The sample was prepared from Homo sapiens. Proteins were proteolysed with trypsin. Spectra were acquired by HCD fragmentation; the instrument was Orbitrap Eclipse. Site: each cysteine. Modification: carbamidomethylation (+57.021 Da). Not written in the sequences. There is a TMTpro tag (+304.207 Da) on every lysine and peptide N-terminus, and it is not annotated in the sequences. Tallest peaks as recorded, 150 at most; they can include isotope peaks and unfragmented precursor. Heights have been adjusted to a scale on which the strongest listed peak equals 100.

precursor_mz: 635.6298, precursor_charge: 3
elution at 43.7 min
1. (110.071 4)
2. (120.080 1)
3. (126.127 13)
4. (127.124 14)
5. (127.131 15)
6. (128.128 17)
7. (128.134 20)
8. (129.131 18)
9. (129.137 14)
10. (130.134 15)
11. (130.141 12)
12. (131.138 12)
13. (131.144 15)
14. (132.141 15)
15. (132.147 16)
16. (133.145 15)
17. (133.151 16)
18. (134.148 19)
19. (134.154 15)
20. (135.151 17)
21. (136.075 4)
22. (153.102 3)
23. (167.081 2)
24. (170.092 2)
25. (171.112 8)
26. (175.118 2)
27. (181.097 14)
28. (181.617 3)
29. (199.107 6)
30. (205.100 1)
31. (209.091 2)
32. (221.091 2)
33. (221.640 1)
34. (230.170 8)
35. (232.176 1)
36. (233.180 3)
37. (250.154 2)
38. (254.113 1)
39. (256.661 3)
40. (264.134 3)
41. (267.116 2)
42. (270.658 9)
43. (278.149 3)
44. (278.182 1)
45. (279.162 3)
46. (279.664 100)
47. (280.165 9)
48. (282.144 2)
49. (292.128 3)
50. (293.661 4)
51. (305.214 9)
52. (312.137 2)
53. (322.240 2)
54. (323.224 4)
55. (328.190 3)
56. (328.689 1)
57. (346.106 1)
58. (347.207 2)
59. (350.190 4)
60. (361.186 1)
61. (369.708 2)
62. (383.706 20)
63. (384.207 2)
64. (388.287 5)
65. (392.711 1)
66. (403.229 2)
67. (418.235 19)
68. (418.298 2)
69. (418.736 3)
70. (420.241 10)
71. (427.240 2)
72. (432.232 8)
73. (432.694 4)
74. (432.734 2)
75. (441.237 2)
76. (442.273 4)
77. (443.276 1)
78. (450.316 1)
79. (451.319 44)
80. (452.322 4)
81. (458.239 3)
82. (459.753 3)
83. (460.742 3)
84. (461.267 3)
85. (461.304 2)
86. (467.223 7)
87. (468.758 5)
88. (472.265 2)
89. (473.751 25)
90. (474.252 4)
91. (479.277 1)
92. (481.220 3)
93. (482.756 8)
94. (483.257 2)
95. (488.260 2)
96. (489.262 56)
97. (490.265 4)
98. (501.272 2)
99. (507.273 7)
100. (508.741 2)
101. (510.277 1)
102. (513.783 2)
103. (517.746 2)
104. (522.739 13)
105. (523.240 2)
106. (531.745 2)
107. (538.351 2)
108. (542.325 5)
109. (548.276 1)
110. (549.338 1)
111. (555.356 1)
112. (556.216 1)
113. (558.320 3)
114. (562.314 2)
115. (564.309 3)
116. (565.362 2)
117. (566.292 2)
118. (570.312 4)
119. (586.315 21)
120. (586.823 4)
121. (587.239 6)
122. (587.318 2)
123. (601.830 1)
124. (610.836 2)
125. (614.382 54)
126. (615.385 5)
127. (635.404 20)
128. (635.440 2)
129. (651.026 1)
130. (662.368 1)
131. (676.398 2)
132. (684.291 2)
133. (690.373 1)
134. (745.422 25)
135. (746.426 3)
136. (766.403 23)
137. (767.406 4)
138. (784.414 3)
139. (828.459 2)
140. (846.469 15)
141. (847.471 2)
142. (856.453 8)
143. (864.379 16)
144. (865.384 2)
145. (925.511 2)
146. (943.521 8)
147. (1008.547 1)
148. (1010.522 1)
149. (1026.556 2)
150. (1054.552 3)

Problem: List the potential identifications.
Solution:
* DS[+79.9663]PPT[+79.9663]PTMYK [99%]

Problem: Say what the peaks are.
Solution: 126.127 (reporter ion), 127.124 (reporter ion), 127.131 (reporter ion), 128.128 (reporter ion), 128.134 (reporter ion), 129.131 (reporter ion), 129.137 (reporter ion), 130.134 (reporter ion), 130.141 (reporter ion), 131.138 (reporter ion), 131.144 (reporter ion), 132.141 (reporter ion), 132.147 (reporter ion), 133.145 (reporter ion), 133.151 (reporter ion), 134.148 (reporter ion), 134.154 (reporter ion), 135.151 (reporter ion), 136.075 (imm(Y)), 305.214 (tag ion), 420.241 (b1+), 451.319 (y1+), 452.322 (y1+ 13C), 472.265 (y5++), 489.262 (b2-H3PO4+), 490.265 (b2-H3PO4+ 13C), 513.783 (y6-H3PO4++), 562.314 (y7-H3PO4++), 586.315 (b3-H3PO4+), 587.239 (b2+), 587.318 (b3-H3PO4+ 13C), 610.836 (y8-H3PO4++), 614.382 (y2+), 615.385 (y2+ 13C), 684.291 (b3+), 745.422 (y3+), 746.426 (y3+ 13C), 828.459 (y4-H2O+), 846.469 (y4+), 847.471 (y4+ 13C), 864.379 (b5-H3PO4+), 865.384 (b5-H3PO4+ 13C), 925.511 (y5-H2O+), 943.521 (y5+), 1026.556 (y6-H3PO4+)